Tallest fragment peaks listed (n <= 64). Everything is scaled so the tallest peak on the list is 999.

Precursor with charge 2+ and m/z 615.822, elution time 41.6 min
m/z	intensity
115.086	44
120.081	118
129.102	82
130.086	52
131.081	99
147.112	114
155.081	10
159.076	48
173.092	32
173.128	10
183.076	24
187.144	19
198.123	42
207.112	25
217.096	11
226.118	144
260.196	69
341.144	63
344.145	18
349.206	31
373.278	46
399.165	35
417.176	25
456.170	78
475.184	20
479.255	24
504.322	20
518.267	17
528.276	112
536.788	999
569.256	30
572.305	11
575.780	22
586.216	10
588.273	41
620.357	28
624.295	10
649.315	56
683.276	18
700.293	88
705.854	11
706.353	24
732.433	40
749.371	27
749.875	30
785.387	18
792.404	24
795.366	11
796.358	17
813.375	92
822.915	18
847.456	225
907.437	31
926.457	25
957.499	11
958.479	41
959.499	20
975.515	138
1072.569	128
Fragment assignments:
* 147.112 = y1
* 260.196 = y2
* 373.278 = y3
* 504.322 = y4
* 732.433 = y6
* 847.456 = y7
* 975.515 = y8
* 1072.569 = y9
* 536.788 = y9++
* 572.305 = y10++
* 159.076 = b2
* 129.102 = y1-H2O
* 130.086 = y1-NH3
* 957.499 = y8-H2O
* 479.255 = y8-H2O++
* 528.276 = y9-NH3++
* 131.081 = a2
* 198.123 = internal PQ-CO
* 226.118 = internal PQ
* 341.144 = internal PQD
* 344.145 = internal DDL
* 456.170 = internal PQDD
* 475.184 = internal DDLM
* 569.256 = internal PQDDL
* 700.293 = internal PQDDLM
Putative peptide: SAPQDDLMLIK 0.99
Modified residues: none
Monoisotopic mass: 1229.6326 Da
Protein: Probable inactive serine protease 37 (PRSS37, A4D1T9)
Residues: 94-104
Organism: Homo sapiens
Observed mass: 1229.629 Da
Order taken from the database: D6-L7

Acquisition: The analysed material came from Homo sapiens. The experiment used HCD for fragmentation.